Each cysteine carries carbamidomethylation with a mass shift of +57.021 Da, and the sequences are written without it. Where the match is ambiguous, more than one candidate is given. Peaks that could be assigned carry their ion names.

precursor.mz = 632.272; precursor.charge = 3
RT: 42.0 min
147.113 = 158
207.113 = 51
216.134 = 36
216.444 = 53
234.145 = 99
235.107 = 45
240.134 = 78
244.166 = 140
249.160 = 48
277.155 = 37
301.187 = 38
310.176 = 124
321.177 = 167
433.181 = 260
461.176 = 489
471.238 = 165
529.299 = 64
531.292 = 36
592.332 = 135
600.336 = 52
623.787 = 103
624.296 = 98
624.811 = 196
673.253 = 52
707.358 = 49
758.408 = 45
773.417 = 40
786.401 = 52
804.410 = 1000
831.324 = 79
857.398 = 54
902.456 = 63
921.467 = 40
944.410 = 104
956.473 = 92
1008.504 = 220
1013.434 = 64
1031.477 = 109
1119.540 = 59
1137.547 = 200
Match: YGDGEFTVQSTTGHCVH (about even)

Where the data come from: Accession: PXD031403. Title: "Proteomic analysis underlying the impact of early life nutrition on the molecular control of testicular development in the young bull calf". The sample comes from Bos taurus. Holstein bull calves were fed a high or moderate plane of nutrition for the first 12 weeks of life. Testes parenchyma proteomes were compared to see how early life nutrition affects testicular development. Protein cleavage by trypsin. The spectra come from Q Exactive, and fragmentation was by HCD.